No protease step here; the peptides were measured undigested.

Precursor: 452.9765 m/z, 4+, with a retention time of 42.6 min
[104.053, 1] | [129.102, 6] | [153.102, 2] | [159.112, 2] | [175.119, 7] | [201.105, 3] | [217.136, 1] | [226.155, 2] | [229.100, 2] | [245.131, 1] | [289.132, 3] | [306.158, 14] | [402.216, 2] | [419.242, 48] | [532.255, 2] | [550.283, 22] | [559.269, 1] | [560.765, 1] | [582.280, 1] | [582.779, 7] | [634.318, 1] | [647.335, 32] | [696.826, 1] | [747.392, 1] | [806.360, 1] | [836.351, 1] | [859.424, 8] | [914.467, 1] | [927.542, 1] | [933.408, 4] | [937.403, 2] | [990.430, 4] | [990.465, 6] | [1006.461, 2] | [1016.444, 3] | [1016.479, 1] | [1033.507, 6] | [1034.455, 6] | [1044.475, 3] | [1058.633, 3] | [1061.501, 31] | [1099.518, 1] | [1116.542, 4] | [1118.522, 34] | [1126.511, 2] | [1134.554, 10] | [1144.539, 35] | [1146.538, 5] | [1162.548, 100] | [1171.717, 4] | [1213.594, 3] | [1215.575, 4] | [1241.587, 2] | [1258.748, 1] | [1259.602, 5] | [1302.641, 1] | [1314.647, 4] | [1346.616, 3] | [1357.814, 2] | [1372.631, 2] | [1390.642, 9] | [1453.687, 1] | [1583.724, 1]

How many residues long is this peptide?
Residues: 15.

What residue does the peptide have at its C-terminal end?
R, arginine.

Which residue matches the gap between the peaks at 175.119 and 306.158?
A difference of 131.039 is observed; it matches methionine (M), residue mass 131.040.

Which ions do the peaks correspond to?
104.05: imm(M); 175.12: y1; 201.11: internal PM-CO; 217.14: internal ML-CO; 226.16: b2; 229.10: internal PM; 245.13: internal ML; 289.13: y2-NH3; 306.16: y2; 402.22: y3-NH3; 419.24: y3; 550.28: y4; 647.34: y5; 859.42: b7; 990.47: b8; 1033.51: a9; 1044.48: b9-NH3; 1061.50: b9; 1134.55: a10; 1144.54: b10-H2O; 1162.55: b10; 1241.59: b11-H2O; 1259.60: b11; 1372.63: b12-H2O; 1390.64: b12; 1583.72: y13

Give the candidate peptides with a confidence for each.
- KPMSQMRMATPMLMR, probability 99%

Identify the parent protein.
Ia antigen-associated invariant chain (CD74, A0A3Q1MEG8), residues 86 to 100 (not unique: other genes encoding it, 1).

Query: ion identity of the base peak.
The signal at m/z 1162.548 corresponds to b10, namely the first 10 residues (KPMSQMRMAT), charge 1+.

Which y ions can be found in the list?
y1, y2, y3, y4, y5 and y13.

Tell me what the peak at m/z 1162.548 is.
The ion at m/z 1162.548 is b10, corresponding to the first 10 residues (KPMSQMRMAT), charge 1+.